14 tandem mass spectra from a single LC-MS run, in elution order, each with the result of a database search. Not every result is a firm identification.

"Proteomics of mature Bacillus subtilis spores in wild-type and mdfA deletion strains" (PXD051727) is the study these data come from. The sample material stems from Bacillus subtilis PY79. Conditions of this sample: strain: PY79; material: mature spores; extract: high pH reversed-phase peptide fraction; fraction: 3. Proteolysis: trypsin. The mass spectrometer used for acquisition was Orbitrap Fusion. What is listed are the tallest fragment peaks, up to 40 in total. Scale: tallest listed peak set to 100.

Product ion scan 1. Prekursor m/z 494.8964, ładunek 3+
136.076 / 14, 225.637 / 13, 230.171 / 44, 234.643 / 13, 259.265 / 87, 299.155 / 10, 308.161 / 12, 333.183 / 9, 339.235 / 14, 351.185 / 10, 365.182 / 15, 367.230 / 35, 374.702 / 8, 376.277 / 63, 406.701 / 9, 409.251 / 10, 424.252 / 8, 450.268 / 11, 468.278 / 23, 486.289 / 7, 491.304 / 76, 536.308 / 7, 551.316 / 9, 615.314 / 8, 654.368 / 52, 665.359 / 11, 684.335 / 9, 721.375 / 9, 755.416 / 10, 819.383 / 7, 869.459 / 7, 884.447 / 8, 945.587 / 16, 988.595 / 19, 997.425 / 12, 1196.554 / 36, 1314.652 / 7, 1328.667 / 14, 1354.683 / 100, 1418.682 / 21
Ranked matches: not identified

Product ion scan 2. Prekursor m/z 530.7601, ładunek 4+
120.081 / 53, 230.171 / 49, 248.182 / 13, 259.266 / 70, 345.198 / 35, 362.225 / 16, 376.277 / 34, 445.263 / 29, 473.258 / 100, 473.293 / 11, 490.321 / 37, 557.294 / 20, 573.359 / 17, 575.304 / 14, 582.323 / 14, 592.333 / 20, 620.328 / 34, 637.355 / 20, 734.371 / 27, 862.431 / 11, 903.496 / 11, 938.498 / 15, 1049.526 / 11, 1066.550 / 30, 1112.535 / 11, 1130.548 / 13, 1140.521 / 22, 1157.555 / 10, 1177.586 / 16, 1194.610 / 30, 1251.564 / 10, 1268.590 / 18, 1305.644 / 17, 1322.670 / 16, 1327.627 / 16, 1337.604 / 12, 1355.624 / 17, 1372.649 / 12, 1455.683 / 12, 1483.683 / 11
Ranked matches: no reliable match

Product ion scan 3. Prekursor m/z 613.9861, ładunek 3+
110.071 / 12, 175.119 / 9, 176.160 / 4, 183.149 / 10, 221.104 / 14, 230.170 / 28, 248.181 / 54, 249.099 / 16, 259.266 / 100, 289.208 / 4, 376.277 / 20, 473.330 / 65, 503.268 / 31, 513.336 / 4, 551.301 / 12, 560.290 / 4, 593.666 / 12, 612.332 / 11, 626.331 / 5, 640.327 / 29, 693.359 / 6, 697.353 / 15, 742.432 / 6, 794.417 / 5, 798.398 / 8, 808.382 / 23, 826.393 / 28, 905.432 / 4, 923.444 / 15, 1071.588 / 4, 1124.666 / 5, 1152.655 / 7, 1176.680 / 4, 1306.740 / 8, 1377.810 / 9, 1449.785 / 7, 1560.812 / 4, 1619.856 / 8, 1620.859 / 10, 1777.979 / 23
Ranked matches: none found

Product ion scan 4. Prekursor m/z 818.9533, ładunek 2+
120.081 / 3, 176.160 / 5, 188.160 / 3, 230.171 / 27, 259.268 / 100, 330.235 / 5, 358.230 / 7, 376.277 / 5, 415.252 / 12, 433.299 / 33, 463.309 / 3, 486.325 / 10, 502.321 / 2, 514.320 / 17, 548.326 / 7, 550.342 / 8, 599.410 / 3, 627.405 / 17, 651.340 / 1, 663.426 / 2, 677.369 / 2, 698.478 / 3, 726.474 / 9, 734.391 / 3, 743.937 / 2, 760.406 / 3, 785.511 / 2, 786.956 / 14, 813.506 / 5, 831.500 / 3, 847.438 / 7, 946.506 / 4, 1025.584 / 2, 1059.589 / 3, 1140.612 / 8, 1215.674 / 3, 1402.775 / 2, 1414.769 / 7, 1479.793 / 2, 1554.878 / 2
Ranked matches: no reliable match

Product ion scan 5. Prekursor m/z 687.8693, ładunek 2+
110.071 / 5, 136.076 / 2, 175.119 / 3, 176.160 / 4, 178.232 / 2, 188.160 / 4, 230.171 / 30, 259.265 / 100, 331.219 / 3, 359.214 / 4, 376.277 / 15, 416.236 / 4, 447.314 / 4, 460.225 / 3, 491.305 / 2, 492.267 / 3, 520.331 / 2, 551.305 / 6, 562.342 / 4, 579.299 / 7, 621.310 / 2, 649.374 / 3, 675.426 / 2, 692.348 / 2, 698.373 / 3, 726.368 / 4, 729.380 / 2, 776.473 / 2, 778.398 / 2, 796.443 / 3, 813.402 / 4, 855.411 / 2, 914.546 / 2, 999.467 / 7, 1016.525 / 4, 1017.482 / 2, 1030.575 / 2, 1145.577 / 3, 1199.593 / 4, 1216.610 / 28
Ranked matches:
#1 (tmt)-EGYFSADK(tmt) (prob. 0.95)
Assignments:
110.071 / 5 ?, 136.076 / 2 imm Y, 175.119 / 3 ?, 176.160 / 4 ?, 178.232 / 2 ?, 188.160 / 4 ?, 230.171 / 30 tag ion, 259.265 / 100 ?, 331.219 / 3 a1, 359.214 / 4 b1, 376.277 / 15 y1, 416.236 / 4 b2, 447.314 / 4 ?, 460.225 / 3 ?, 491.305 / 2 y2, 492.267 / 3 ?, 520.331 / 2 ?, 551.305 / 6 a3, 562.342 / 4 y3, 579.299 / 7 b3, 621.310 / 2 ?, 649.374 / 3 y4, 675.426 / 2 ?, 692.348 / 2 ?, 698.373 / 3 a4, 726.368 / 4 b4, 729.380 / 2 ?, 776.473 / 2 ?, 778.398 / 2 ?, 796.443 / 3 y5, 813.402 / 4 b5, 855.411 / 2 ?, 914.546 / 2 ?, 999.467 / 7 b7, 1016.525 / 4 y7, 1017.482 / 2 ?, 1030.575 / 2 ?, 1145.577 / 3 ?, 1199.593 / 4 ?, 1216.610 / 28 ?

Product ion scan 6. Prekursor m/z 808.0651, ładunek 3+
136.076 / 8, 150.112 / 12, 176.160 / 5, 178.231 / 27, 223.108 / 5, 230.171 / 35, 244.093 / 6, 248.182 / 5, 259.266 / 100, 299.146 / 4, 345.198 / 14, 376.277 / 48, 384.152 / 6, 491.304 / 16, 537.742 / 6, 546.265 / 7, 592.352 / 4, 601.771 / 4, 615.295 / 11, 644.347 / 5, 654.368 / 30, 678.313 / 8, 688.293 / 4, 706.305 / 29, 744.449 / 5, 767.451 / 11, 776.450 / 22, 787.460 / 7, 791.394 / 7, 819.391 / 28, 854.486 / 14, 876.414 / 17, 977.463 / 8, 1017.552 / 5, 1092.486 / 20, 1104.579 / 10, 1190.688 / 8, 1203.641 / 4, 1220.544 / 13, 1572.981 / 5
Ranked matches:
#1 (tmt)-NGGSC(cam)LGTDQVSYSLYDK(tmt) (prob. 0.90)
Assignments:
136.076 / 8 imm Y, 150.112 / 12 ?, 176.160 / 5 ?, 178.231 / 27 ?, 223.108 / 5 ?, 230.171 / 35 tag ion, 244.093 / 6 ?, 248.182 / 5 ?, 259.266 / 100 ?, 299.146 / 4 ?, 345.198 / 14 ?, 376.277 / 48 y1, 384.152 / 6 ?, 491.304 / 16 y2, 537.742 / 6 ?, 546.265 / 7 ?, 592.352 / 4 ?, 601.771 / 4 ?, 615.295 / 11 ?, 644.347 / 5 ?, 654.368 / 30 y3, 678.313 / 8 ?, 688.293 / 4 b5-NH3, 706.305 / 29 ?, 744.449 / 5 ?, 767.451 / 11 y4, 776.450 / 22 ?, 787.460 / 7 ?, 791.394 / 7 ?, 819.391 / 28 ?, 854.486 / 14 y5, 876.414 / 17 ?, 977.463 / 8 ?, 1017.552 / 5 y6, 1092.486 / 20 ?, 1104.579 / 10 y7, 1190.688 / 8 ?, 1203.641 / 4 y8, 1220.544 / 13 ?, 1572.981 / 5 ?

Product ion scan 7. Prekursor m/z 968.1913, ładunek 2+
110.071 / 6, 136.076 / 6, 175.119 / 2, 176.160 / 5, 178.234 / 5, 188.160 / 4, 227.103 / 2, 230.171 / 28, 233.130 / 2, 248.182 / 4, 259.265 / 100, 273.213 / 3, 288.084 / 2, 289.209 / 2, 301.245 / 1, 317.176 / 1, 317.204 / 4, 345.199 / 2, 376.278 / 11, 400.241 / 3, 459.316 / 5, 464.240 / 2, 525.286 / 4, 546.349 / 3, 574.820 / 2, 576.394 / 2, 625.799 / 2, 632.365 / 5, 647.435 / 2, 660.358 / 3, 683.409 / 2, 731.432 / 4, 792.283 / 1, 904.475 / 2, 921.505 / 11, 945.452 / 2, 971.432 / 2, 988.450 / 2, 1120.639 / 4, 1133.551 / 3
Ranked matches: unknown

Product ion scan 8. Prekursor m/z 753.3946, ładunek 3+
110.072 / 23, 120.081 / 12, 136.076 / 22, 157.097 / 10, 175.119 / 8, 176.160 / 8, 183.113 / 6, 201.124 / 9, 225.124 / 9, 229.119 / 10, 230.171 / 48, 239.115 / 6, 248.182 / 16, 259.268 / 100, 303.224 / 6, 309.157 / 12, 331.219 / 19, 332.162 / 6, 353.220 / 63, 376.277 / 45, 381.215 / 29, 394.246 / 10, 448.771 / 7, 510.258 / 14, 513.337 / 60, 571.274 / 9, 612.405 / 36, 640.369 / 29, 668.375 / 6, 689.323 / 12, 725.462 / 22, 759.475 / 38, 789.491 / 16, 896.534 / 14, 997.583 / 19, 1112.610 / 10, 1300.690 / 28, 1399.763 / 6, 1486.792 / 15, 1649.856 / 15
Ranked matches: no reliable match

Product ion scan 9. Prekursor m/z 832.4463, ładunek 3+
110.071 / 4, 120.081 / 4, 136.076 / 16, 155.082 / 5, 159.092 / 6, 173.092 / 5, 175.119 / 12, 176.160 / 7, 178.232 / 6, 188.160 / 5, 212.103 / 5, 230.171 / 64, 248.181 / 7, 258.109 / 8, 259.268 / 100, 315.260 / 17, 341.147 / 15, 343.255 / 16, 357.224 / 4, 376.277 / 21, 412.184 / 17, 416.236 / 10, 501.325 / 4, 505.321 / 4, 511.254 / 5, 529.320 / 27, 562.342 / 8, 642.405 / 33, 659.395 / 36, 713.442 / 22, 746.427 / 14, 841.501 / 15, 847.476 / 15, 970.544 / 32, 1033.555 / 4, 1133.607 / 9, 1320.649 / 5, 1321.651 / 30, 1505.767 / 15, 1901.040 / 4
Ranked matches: no peptide assigned

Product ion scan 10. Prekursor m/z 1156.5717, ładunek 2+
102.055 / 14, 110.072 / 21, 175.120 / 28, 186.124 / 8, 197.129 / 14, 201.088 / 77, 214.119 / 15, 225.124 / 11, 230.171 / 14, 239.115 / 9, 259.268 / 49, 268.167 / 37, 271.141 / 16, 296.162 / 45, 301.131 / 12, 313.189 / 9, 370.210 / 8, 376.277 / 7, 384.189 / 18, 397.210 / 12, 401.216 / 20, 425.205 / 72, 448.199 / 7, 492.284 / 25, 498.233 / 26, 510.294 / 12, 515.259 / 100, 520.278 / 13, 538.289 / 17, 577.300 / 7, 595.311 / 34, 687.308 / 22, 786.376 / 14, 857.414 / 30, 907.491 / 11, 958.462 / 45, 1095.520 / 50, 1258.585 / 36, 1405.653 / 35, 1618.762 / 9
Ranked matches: no confident match

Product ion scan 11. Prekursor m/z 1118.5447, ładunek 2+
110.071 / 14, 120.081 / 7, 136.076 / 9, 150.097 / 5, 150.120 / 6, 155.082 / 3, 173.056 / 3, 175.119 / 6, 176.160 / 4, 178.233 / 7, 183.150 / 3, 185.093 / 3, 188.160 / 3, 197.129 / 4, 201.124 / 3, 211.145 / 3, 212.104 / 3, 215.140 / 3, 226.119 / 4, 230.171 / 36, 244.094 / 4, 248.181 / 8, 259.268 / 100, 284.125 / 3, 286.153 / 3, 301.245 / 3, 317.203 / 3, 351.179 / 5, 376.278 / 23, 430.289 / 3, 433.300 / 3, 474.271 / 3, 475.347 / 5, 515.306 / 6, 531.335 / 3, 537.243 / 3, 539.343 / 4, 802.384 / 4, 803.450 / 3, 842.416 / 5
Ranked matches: no confident match

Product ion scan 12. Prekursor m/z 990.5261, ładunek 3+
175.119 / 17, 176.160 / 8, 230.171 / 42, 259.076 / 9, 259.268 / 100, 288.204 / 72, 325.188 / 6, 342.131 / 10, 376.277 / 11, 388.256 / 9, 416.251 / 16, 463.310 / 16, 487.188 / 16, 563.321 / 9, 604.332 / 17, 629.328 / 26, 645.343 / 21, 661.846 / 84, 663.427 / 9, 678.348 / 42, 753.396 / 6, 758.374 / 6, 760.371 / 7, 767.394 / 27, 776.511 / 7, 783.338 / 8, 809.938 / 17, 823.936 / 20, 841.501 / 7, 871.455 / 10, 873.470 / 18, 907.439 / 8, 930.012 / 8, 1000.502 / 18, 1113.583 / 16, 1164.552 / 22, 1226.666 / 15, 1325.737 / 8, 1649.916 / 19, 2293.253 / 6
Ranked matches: unknown

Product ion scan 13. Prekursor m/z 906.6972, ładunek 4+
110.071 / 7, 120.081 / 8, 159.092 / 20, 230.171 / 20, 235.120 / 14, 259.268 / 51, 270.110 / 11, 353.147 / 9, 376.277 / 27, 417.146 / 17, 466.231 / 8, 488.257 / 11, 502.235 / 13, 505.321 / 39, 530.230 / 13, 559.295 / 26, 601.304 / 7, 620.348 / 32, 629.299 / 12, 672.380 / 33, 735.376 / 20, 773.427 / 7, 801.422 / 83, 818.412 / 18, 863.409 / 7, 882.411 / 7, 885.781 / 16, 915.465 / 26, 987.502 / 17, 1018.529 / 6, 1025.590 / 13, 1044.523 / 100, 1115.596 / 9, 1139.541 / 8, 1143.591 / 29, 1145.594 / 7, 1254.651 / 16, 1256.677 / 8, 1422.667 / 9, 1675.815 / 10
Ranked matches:
#1 (tmt)-EEALEWGVFPGDMIVPHFEFTVMNNEK(tmt) (prob. 0.90)
Assignments:
110.071 / 7 imm H, 120.081 / 8 imm F, 159.092 / 20 imm W, 230.171 / 20 tag ion, 235.120 / 14 int(PH), 259.268 / 51 ?, 270.110 / 11 int(PGD), 353.147 / 9 ?, 376.277 / 27 y1, 417.146 / 17 ?, 466.231 / 8 ?, 488.257 / 11 b2, 502.235 / 13 ?, 505.321 / 39 y2, 530.230 / 13 ?, 559.295 / 26 b3, 601.304 / 7 ?, 620.348 / 32 ?, 629.299 / 12 ?, 672.380 / 33 b4, 735.376 / 20 y10-H2O++, 773.427 / 7 a5, 801.422 / 83 b5, 818.412 / 18 ?, 863.409 / 7 ?, 882.411 / 7 ?, 885.781 / 16 ?, 915.465 / 26 ?, 987.502 / 17 b6, 1018.529 / 6 ?, 1025.590 / 13 ?, 1044.523 / 100 b7, 1115.596 / 9 a8, 1139.541 / 8 ?, 1143.591 / 29 b8, 1145.594 / 7 ?, 1254.651 / 16 ?, 1256.677 / 8 ?, 1422.667 / 9 ?, 1675.815 / 10 ?

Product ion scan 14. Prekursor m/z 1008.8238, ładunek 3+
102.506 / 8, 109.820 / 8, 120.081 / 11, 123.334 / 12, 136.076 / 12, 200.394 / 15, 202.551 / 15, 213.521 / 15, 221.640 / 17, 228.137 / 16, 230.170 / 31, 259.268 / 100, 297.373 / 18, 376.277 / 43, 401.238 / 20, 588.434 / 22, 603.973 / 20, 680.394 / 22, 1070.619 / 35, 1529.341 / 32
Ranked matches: not identified